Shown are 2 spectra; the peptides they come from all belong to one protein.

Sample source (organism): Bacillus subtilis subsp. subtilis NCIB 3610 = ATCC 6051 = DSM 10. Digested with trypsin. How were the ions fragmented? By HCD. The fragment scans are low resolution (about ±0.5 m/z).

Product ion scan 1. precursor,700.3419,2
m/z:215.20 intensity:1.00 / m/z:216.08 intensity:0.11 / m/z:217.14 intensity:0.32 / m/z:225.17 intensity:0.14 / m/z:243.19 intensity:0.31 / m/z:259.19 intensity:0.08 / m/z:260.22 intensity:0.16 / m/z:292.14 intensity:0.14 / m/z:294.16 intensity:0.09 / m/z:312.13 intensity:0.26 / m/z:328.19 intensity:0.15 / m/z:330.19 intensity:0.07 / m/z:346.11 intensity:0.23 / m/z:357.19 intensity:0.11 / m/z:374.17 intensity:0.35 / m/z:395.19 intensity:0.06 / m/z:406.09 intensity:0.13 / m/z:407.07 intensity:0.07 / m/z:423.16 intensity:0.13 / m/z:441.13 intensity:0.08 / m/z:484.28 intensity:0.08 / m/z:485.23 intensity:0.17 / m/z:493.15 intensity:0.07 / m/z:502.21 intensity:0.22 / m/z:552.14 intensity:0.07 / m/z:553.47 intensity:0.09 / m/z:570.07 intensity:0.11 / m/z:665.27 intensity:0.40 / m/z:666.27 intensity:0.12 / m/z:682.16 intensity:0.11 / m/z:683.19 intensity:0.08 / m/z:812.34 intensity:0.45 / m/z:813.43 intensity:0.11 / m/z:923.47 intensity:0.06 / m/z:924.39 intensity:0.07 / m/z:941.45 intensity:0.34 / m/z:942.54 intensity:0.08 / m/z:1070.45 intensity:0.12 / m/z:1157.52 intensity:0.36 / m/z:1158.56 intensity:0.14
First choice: ELSEEFYQNLK (confidence 99%)
Interpreted peaks: a2 = 215.20, b2-H2O = 225.17, b2 = 243.19, y2 = 260.22, b3-H2O = 312.13, b3 = 330.19, y3-NH3 = 357.19, y3 = 374.17, b4-H2O = 441.13, y4-H2O = 484.28, y4-NH3 = 485.23, y4 = 502.21, y5 = 665.27, y5 isotope = 666.27, y6 = 812.34, y6 isotope = 813.43, y7-H2O = 923.47, y7-NH3 = 924.39, y7 = 941.45, y7 isotope = 942.54, y8 = 1070.45, y9 = 1157.52, y9 isotope = 1158.56

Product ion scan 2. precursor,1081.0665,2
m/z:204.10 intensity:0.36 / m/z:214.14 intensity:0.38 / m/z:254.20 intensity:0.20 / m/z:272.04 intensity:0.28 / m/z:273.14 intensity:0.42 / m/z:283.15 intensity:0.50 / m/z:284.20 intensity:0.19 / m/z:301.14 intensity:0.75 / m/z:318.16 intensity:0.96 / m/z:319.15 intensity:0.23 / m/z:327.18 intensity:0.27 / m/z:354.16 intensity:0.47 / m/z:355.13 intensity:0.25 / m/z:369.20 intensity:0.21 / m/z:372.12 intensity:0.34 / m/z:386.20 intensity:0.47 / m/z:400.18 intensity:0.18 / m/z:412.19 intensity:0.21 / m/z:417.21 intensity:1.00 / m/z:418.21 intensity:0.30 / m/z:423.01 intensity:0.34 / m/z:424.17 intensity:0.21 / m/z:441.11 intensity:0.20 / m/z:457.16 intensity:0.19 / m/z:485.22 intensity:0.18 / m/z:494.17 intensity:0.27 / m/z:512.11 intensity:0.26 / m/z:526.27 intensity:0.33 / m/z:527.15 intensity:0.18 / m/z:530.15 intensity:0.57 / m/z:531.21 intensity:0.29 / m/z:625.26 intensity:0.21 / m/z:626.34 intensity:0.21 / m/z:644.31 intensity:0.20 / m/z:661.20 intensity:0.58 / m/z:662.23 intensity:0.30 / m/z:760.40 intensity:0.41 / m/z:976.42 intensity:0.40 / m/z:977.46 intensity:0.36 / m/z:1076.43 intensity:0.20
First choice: VNSALSALSDQVSEVMIVNGK (confidence 99%)
Interpreted peaks: y2 = 204.10, b2 = 214.14, a3 = 273.14, b3-H2O = 283.15, b3 = 301.14, y3 = 318.16, b4-H2O = 354.16, b4 = 372.12, y4-NH3 = 400.18, y4 = 417.21, y4 isotope = 418.21, a5 = 457.16, b5 = 485.22, y5 = 530.15, b7-H2O = 625.26, b7-NH3 = 626.34, y6-NH3 = 644.31, y6 = 661.20, y6 isotope = 662.23, y7 = 760.40, y9 = 976.42

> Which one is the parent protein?
Acetylglutamate kinase (argB, P68729).

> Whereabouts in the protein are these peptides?
ELSEEFYQNLK (16-26), VNSALSALSDQVSEVMIVNGK (216-236).

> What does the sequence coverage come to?
12% (32 of 258 residues).